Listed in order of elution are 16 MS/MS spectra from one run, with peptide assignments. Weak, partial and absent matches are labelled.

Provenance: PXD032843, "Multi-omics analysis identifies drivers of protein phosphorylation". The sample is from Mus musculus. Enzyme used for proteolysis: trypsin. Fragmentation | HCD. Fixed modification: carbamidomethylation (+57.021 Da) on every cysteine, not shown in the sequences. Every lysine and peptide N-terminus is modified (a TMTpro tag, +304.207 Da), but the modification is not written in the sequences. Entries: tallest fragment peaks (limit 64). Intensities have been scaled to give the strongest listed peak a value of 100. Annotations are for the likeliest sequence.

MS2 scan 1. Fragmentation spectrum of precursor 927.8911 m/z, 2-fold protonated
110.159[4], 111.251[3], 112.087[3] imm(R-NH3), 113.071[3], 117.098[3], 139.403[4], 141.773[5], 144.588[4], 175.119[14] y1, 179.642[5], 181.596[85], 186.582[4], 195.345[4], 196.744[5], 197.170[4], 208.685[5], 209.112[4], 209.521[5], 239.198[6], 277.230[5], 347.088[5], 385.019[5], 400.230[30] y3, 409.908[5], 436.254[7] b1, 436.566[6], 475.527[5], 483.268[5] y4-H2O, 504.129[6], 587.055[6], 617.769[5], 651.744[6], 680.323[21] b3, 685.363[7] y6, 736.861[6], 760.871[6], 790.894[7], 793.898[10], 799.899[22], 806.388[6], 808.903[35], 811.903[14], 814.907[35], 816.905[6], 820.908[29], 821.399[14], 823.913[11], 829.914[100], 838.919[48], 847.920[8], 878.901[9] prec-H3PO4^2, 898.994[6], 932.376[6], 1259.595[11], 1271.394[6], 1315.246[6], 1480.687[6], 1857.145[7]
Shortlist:
1) MEDS(+79.97)S(+79.97)RPSTPQR	very low
2) MEDS(+79.97)SRPST(+79.97)PQR	very low
3) MEDSS(+79.97)RPST(+79.97)PQR	very low
4) MEDSSRPS(+79.97)T(+79.97)PQR	very low
Species: Mus musculus
Neutral mass: 1853.768 Da

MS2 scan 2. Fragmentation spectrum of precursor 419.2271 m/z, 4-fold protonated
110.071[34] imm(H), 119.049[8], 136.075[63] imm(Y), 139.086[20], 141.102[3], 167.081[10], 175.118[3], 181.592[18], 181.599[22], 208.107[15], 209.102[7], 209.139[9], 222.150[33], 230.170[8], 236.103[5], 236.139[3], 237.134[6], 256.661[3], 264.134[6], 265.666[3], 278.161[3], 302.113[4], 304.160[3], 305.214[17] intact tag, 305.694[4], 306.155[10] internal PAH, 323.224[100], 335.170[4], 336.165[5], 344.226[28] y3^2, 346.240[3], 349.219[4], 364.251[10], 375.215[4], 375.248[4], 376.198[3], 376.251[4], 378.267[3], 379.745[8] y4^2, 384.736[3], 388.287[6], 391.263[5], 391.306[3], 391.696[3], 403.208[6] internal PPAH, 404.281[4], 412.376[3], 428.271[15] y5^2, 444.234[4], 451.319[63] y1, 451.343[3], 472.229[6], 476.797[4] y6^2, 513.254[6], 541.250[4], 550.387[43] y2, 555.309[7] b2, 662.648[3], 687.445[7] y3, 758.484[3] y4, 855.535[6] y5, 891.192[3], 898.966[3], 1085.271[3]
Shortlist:
1) YSS(+79.97)PPAHVK	very high
PTMs: phosphorylation on S3
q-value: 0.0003
Species: Mus musculus
Neutral mass: 1672.879 Da

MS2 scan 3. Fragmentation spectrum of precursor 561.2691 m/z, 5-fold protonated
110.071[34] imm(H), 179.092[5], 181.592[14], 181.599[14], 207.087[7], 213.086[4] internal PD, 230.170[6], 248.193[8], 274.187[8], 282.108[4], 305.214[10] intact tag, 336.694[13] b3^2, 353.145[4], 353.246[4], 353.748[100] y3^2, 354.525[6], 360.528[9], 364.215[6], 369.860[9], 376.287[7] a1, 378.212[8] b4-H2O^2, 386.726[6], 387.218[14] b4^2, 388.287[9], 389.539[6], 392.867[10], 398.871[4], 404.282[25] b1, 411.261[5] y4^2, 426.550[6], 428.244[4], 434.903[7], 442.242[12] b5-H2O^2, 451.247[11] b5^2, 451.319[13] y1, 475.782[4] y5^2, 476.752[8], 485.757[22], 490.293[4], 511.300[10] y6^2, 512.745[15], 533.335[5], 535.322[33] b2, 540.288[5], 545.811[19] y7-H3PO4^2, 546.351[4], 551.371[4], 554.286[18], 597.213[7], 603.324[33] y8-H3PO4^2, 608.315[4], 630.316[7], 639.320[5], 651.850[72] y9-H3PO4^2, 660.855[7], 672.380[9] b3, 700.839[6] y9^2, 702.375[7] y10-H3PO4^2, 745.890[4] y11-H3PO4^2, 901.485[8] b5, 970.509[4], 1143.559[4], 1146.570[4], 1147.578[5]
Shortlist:
1) VMHTQCH(+15.99)STPDS(+79.97)AEDVRK	very high
PTMs: oxidation on H7 and phosphorylation on S12
Species: Mus musculus
Neutral mass: 2801.309 Da

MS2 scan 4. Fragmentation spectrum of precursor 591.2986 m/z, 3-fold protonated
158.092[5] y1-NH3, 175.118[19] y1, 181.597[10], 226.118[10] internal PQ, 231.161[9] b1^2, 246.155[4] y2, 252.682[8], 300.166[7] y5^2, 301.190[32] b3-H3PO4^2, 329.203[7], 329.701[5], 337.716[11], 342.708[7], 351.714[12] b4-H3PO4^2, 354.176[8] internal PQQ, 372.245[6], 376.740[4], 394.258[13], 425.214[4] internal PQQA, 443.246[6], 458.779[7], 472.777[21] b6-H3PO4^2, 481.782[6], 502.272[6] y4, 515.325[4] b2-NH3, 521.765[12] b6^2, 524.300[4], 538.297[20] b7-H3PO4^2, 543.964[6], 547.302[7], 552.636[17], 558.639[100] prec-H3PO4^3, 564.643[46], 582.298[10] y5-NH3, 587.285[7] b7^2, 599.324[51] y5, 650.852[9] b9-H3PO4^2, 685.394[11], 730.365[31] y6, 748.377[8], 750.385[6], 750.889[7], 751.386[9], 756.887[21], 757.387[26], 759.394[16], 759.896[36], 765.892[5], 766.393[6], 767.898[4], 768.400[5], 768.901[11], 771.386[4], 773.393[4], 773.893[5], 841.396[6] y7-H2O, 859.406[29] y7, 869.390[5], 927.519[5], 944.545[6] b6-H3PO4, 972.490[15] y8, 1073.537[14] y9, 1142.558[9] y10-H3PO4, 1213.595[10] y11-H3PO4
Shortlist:
1) RAS(+79.97)TIEMPQQAR	very high
PTMs: phosphorylation on S3
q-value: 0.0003
Species: Mus musculus
Neutral mass: 1770.874 Da

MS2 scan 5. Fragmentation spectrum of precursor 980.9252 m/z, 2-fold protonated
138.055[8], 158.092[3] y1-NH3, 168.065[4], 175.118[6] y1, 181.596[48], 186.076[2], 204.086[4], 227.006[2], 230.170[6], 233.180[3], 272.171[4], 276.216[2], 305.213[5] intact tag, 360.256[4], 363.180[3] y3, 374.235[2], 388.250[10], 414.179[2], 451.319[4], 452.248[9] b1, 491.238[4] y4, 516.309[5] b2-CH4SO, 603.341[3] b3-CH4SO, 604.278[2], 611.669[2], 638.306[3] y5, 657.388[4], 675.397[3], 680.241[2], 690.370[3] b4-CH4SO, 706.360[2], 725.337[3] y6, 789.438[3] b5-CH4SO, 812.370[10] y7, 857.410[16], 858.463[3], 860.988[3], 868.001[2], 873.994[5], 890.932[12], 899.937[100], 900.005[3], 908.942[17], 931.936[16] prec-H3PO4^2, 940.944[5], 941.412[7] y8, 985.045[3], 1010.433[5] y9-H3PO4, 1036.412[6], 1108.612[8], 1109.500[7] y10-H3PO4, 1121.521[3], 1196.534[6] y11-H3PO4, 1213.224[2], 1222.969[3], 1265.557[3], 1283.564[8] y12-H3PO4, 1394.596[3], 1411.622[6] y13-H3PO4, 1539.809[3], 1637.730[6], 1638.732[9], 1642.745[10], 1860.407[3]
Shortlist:
1) M(+15.99)QSSVS(+79.97)ESSFQMGR	very high
PTMs: oxidation on M1 and phosphorylation on S6
Species: Mus musculus
Neutral mass: 1959.836 Da

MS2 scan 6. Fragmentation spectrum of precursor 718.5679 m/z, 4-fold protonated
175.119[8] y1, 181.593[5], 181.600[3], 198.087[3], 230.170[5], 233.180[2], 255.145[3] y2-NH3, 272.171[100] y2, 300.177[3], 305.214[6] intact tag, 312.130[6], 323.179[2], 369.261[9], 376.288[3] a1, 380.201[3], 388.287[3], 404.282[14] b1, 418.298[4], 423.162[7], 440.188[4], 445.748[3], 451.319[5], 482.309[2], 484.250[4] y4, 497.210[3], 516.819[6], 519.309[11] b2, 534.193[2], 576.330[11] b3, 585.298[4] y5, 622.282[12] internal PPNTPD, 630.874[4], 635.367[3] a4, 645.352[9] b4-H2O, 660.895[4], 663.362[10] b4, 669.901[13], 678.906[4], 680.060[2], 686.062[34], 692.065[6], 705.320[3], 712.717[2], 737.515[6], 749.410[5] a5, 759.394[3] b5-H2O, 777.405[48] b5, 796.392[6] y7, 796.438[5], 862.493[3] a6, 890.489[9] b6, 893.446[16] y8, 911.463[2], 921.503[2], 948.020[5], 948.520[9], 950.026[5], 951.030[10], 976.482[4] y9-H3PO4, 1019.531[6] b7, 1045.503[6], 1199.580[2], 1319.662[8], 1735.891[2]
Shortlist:
1) VDGSNLEGGSQQGPS(+79.97)T(+79.97)PPNTPDPR	moderate
2) VDGSNLEGGS(+79.97)QQGPST(+79.97)PPNTPDPR	very low
Species: Mus musculus
Neutral mass: 2870.242 Da

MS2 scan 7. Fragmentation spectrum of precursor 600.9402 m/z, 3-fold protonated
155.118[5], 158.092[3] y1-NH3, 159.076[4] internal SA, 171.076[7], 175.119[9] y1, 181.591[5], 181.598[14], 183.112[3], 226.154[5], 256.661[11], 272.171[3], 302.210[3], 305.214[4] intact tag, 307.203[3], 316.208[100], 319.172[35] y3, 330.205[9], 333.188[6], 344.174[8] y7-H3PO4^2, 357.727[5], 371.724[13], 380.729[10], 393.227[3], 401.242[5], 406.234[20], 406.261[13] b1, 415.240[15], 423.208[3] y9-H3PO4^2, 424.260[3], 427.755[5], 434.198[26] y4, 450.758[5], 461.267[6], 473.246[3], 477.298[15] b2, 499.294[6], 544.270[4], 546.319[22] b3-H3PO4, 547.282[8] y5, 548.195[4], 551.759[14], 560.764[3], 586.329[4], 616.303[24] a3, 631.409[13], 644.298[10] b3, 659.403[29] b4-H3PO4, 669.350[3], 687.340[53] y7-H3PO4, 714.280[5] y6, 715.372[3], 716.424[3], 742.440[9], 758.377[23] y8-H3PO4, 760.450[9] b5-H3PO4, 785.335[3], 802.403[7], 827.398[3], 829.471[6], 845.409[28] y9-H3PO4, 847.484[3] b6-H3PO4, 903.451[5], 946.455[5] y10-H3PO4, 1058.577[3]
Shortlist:
1) TAS(+79.97)LTSAAS(+79.97)IDGSR	very high
PTMs: phosphorylation on S3 and phosphorylation on S9
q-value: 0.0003
Species: Mus musculus
Neutral mass: 1799.799 Da

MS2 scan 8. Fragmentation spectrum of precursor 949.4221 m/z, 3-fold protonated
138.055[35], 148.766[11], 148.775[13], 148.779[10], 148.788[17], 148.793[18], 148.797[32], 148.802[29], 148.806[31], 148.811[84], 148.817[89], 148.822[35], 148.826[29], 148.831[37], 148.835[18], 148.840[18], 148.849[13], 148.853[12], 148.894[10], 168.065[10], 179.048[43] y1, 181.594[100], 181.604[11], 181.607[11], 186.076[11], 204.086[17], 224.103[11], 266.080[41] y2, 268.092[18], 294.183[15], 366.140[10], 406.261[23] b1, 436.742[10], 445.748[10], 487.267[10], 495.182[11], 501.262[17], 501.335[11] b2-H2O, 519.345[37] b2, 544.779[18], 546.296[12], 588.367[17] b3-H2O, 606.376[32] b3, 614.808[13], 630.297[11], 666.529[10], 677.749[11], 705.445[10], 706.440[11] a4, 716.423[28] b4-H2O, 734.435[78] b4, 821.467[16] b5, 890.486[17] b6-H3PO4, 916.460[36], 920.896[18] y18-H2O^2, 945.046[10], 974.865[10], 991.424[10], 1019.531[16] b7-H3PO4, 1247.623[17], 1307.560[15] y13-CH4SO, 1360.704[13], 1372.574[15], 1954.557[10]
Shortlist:
1) TLSQSS(+79.97)ESGTLPSGPPGHTM(+15.99)EVSC	high
PTMs: phosphorylation on S6 and oxidation on M20
Species: Mus musculus
Neutral mass: 2845.244 Da

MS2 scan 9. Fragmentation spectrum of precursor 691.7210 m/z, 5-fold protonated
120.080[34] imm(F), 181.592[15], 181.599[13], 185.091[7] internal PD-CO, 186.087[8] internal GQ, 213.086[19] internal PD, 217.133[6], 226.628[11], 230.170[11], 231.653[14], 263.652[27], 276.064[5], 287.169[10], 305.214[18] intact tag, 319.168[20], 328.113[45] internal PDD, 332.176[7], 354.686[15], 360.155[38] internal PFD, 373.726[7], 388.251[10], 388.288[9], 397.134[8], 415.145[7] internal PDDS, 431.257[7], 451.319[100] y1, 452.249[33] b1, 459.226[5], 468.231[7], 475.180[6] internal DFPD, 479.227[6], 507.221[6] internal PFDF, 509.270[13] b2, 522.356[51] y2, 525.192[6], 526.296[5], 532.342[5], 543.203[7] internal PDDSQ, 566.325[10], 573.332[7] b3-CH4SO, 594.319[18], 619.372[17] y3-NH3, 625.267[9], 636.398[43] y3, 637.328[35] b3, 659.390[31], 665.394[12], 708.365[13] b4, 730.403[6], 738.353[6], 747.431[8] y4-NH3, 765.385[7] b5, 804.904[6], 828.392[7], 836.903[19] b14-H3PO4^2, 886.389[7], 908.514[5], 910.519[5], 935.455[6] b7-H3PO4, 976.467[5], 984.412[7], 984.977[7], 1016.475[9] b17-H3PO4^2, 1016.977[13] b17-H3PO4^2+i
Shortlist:
1) M(+15.99)GQAGS(+79.97)TISNSHAQPFDFPDDSQNAK	moderate
2) M(+15.99)GQAGST(+79.97)ISNSHAQPFDFPDDSQNAK	very low
Species: Mus musculus
Neutral mass: 3453.569 Da

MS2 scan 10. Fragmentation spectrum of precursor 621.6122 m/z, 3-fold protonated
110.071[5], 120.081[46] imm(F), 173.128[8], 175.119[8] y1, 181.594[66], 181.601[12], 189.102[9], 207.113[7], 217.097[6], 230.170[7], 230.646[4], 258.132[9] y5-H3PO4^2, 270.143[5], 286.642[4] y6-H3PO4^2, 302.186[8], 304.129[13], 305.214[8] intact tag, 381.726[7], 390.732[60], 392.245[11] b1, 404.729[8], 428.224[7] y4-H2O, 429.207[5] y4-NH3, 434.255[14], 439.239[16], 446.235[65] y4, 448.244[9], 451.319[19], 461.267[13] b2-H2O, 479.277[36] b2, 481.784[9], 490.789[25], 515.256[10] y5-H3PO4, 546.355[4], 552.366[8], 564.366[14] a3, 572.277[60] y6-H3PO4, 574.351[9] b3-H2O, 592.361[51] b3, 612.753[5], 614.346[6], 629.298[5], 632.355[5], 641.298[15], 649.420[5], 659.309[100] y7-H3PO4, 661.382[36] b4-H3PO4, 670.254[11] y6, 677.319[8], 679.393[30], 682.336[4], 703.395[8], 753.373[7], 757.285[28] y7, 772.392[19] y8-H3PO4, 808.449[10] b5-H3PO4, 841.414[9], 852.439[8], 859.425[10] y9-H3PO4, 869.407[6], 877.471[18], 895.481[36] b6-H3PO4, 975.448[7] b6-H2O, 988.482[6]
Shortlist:
1) SSLS(+79.97)FSLSGS(+79.97)PSSR	moderate
2) SSLSFS(+79.97)LSGS(+79.97)PSSR	very low
Species: Mus musculus
Neutral mass: 1861.815 Da

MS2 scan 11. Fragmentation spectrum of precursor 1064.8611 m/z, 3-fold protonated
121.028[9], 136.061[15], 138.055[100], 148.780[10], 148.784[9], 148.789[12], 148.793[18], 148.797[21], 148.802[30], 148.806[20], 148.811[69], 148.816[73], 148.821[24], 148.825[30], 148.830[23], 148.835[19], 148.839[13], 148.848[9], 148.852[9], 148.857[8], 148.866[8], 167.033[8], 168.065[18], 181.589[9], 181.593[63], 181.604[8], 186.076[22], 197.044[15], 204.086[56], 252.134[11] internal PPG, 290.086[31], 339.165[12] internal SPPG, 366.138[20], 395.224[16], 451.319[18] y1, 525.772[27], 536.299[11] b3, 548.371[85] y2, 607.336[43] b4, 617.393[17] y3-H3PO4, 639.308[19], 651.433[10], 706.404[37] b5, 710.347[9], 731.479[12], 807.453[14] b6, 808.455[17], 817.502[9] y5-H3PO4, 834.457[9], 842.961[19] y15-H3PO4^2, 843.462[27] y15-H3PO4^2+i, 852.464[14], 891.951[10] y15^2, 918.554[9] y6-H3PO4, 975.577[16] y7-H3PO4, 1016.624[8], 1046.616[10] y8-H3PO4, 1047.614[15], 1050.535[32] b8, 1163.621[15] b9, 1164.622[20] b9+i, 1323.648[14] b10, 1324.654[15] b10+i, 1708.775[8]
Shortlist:
1) GSSAVTNELCSPPGSSNVAGTSLS(+79.97)PK	very high
PTMs: phosphorylation on S24
Species: Mus musculus
Neutral mass: 3191.561 Da

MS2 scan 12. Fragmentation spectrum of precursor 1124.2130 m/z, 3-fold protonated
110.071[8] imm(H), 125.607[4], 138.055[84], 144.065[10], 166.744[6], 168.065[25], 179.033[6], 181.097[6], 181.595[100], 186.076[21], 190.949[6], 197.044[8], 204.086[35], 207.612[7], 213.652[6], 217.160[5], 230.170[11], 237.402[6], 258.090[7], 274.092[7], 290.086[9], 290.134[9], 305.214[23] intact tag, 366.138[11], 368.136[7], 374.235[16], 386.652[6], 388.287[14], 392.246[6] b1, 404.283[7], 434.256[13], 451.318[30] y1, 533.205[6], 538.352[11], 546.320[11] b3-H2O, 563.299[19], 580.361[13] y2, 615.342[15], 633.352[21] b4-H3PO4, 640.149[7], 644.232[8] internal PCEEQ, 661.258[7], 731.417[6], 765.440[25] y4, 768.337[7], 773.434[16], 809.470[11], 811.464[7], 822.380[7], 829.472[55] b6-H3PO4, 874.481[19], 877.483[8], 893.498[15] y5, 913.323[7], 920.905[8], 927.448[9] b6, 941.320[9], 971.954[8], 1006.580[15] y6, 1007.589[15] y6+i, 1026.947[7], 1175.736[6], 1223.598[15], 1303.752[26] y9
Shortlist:
1) STAS(+79.97)PVPCEEQCHSLPTVLQGQEK	low
2) ST(+79.97)ASPVPCEEQCHSLPTVLQGQEK	very low
3) S(+79.97)TASPVPCEEQCHSLPTVLQGQEK	very low
Species: Mus musculus
Neutral mass: 3369.617 Da

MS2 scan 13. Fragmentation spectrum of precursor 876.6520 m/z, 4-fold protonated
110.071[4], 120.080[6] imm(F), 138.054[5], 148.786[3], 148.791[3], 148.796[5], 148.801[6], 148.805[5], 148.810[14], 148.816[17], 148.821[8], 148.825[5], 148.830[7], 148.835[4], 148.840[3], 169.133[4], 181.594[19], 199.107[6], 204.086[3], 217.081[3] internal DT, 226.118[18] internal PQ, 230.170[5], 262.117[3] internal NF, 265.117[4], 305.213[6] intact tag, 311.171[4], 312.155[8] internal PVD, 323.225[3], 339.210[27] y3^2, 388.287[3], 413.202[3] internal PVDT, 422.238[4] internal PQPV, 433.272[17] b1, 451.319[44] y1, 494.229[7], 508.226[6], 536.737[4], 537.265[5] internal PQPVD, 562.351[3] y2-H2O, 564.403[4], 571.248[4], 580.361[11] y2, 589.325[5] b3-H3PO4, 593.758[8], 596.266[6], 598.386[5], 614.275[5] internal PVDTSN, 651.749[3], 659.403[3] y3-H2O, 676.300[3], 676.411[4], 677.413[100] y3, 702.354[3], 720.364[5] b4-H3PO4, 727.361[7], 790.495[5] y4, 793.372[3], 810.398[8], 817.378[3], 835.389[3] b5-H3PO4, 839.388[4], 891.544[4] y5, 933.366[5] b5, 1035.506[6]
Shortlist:
1) QSS(+79.97)MDS(+79.97)EGNFNPQPVDTSNITIPEK	low
2) QS(+79.97)SMDS(+79.97)EGNFNPQPVDTSNITIPEK	very low
Neutral mass: 3502.579 Da

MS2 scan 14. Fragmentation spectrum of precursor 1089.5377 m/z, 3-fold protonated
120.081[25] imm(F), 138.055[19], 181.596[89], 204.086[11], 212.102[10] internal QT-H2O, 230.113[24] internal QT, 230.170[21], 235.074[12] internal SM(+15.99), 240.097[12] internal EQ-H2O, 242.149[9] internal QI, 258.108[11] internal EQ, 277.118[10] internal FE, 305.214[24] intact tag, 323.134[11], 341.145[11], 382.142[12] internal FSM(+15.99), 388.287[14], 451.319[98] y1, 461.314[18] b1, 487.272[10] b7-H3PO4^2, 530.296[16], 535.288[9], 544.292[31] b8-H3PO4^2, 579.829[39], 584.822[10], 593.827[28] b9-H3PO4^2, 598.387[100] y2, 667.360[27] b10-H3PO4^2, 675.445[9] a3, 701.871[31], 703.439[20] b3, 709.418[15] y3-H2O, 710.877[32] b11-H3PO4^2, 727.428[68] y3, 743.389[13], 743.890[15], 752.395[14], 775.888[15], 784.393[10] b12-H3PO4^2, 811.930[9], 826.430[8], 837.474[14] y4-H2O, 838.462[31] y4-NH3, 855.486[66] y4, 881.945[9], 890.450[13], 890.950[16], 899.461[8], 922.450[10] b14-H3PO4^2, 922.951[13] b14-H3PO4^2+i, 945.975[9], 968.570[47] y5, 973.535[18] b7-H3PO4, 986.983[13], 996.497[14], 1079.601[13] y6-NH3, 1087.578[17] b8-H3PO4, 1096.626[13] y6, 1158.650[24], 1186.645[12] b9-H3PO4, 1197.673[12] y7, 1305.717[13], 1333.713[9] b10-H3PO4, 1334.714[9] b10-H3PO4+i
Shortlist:
1) RIEGGSS(+79.97)NVFSM(+15.99)FEQTQIQEFK	moderate
2) RIEGGS(+79.97)SNVFSM(+15.99)FEQTQIQEFK	very low
Neutral mass: 3265.591 Da

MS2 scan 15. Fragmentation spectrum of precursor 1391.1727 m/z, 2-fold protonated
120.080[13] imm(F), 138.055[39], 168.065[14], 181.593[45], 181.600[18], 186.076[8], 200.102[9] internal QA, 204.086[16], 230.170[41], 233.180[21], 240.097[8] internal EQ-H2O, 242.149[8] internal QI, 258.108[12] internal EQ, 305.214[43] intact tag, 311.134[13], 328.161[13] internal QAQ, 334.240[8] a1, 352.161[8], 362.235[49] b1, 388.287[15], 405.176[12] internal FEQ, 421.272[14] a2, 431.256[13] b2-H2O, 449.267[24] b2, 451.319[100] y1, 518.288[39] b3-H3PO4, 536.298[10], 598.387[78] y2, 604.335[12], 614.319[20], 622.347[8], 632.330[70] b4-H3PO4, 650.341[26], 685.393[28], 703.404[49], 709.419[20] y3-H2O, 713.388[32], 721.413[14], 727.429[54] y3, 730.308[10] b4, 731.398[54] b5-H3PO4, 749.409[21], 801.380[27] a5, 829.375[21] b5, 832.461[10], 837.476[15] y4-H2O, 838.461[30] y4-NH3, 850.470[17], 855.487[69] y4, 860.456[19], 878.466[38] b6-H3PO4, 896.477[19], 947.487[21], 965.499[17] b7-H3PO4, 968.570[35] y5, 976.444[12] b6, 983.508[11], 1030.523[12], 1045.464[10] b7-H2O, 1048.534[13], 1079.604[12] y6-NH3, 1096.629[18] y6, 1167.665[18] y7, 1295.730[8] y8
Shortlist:
1) GSS(+79.97)NVFSM(+15.99)FEQAQIQEFK	high
2) GS(+79.97)SNVFSM(+15.99)FEQAQIQEFK	very low
PTMs: phosphorylation on S3 and oxidation on M8
Species: Mus musculus
Neutral mass: 2780.331 Da

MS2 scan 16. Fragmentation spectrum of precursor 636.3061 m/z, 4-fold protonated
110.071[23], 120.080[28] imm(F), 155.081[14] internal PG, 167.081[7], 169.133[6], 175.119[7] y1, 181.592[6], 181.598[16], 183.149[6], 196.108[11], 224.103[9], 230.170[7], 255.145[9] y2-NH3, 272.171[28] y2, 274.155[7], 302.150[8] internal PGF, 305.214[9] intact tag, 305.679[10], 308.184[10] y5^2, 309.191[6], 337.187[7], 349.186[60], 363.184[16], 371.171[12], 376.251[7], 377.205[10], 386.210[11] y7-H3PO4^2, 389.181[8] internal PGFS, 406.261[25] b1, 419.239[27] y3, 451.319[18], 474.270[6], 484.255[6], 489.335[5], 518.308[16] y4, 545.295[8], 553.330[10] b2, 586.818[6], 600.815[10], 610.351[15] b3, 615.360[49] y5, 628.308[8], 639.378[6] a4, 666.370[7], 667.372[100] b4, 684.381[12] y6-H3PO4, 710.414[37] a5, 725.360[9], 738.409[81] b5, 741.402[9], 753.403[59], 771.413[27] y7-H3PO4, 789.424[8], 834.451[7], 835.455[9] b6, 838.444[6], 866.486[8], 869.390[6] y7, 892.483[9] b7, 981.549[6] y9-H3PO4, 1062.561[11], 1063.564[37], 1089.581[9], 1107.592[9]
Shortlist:
1) TFGGAPGFSLGS(+79.97)PLSS(+79.97)PVFPR	moderate
2) TFGGAPGFS(+79.97)LGSPLSS(+79.97)PVFPR	very low
Species: Mus musculus
Neutral mass: 2541.195 Da